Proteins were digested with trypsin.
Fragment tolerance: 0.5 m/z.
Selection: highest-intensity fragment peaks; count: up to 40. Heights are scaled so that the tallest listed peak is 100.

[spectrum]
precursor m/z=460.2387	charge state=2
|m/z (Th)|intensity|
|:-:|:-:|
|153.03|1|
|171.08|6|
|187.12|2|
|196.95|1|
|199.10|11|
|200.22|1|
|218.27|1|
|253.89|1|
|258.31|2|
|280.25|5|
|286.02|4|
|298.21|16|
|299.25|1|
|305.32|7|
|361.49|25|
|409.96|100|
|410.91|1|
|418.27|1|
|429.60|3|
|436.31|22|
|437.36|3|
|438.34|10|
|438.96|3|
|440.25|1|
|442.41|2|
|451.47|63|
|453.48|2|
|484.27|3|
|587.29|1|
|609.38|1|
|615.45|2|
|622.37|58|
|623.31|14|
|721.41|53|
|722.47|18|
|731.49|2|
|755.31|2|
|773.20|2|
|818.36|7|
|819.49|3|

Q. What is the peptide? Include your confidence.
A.
1. TPVWMSAK (99%)

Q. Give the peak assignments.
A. 409.96 y7++, 451.47 parent-H2O++, 622.37 y5, 721.41 y6, 361.49 y6++, 436.31 y4, 722.47 y6 13C, 298.21 b3, 623.31 y5 13C, 199.10 b2, 305.32 y3, 818.36 y7, 171.08 a2, 280.25 b3-H2O, 484.27 b4, 437.36 y4 13C, 819.49 y7 13C, 755.31 b7-H2O, 615.45 b5